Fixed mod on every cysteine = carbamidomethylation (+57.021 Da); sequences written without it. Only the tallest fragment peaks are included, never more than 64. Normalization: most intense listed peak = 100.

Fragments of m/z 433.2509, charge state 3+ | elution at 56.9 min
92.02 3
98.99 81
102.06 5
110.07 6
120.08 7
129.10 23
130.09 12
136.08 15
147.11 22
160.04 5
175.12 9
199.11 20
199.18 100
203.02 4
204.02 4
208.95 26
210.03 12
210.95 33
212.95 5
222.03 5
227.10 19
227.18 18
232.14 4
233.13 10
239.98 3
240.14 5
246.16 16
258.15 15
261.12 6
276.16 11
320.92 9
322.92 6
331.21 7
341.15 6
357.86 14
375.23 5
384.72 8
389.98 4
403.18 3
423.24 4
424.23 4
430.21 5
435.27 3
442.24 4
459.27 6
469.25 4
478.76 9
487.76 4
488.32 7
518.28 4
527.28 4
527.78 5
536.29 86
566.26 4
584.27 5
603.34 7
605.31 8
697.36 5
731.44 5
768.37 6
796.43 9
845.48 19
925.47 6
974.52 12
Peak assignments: {"147.11": "y1", "276.16": "y2", "375.23": "y3", "603.34": "y5", "731.44": "y6", "845.48": "y7", "423.24": "y7++", "974.52": "y8", "487.76": "y8++", "536.29": "y9++", "357.86": "y9+++", "227.18": "b2", "129.10": "y1-H2O", "130.09": "y1-NH3", "258.15": "y2-H2O", "478.76": "y8-H2O++", "527.28": "y9-H2O++", "527.78": "y9-NH3++", "199.18": "a2", "199.11": "int. PE-CO", "227.10": "int. PE", "341.15": "int. PEN", "584.27": "int. PENKD", "697.36": "int. PENKDL", "102.06": "Imm-E"}
Best match: LIPENKDLVEK [0.99]
Elemental formula: C58H100N14O19; Bond coverage: 8 of 10; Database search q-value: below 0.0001; Observed mass: 1296.731 Da

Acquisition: enzyme=trypsin. Note that the instrument was Q Exactive.